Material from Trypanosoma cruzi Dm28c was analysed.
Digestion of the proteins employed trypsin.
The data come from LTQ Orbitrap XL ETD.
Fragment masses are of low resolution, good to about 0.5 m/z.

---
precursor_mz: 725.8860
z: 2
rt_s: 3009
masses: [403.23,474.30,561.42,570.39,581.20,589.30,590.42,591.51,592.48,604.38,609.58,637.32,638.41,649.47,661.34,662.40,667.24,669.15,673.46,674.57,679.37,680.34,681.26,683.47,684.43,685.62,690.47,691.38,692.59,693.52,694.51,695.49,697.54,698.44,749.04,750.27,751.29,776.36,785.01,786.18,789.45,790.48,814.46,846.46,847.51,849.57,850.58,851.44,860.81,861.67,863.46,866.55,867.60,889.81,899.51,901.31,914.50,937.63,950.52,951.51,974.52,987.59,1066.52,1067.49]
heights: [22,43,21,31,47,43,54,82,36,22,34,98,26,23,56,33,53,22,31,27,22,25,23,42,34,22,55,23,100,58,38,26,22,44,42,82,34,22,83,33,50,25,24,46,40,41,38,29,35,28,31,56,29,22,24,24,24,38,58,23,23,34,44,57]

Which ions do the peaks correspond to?
403.23 (y3) | 474.30 (y4) | 637.32 (y5) | 750.27 (y6) | 863.46 (y7) | 950.52 (y8) | 669.15 (y12++) | 814.46 (b8) | 638.41 (y5 M+1) | 751.29 (y6 M+1) | 951.51 (y8 M+1)

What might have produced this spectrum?
NTTAISLIYANNR
Estimated confidence: confident
Other possibilities: none close

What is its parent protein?
NADH-cytochrome b5 reductase (TCDM_02568, V5BVT5), residues 171 to 183.

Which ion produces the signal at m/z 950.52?
The annotation at m/z 950.52 is y8, which stands for the last 8 residues (SLIYANNR), charge 1+.